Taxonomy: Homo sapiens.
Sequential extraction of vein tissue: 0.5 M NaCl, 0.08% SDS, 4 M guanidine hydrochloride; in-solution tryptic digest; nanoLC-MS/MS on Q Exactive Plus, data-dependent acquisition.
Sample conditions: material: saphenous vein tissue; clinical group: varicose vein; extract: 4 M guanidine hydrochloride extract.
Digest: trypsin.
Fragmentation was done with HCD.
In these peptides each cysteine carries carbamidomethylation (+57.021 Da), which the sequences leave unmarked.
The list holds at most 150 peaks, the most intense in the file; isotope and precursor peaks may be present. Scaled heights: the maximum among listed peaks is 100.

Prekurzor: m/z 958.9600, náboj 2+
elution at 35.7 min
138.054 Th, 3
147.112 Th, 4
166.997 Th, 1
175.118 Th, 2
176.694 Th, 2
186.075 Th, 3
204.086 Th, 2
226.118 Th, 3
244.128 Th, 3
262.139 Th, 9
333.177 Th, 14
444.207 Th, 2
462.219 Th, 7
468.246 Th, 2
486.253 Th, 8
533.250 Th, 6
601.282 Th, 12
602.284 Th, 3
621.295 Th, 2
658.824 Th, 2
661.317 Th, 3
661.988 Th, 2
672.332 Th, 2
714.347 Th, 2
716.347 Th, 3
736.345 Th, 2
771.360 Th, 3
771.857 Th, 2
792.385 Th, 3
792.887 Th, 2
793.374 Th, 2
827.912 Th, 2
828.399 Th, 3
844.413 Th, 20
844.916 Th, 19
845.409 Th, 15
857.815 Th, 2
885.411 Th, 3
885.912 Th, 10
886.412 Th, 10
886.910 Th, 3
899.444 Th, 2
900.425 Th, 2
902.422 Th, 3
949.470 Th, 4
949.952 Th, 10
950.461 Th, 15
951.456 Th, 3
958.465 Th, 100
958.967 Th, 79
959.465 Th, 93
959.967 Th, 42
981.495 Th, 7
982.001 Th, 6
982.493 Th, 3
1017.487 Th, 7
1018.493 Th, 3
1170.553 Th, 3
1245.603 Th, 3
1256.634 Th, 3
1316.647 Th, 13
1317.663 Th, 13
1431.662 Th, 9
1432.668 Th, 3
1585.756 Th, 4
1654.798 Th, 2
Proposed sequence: LDKEN(deam)ALDRAEQAEADK
Match probability: 50%
Also possible: LDKEN(deam)AIDRAEQAEADK (prob. 50%)
Mass alone cannot separate the I and L versions.
What each peak is, taking the likeliest candidate: 147.112 (y1), 262.139 (y2), 333.177 (y3), 462.219 (y4), 533.250 (y5), 661.317 (y6), 1017.487 (y9), 1245.603 (y11), 1316.647 (y12), 658.824 (y12^2+), 1431.662 (y13), 716.347 (y13^2+), 902.422 (y16^2+), 486.253 (b4), 601.282 (b5), 672.332 (b6), 900.425 (b8), 1256.634 (b11), 828.399 (b15^2+), 885.912 (b16^2+), 244.128 (y2-H2O), 444.207 (y4-H2O), 468.246 (b4-H2O), 949.952 (prec-H2O^2+), 950.461 (prec-NH3^2+), 958.967 (prec^2+), 602.284 (b5 M+1), 886.412 (b16^2+ M+1), 886.910 (b16^2+ M+2), 959.465 (prec^2+ M+1), 959.967 (prec^2+ M+2), 1018.493 (y9 M+1), 1432.668 (y13 M+1)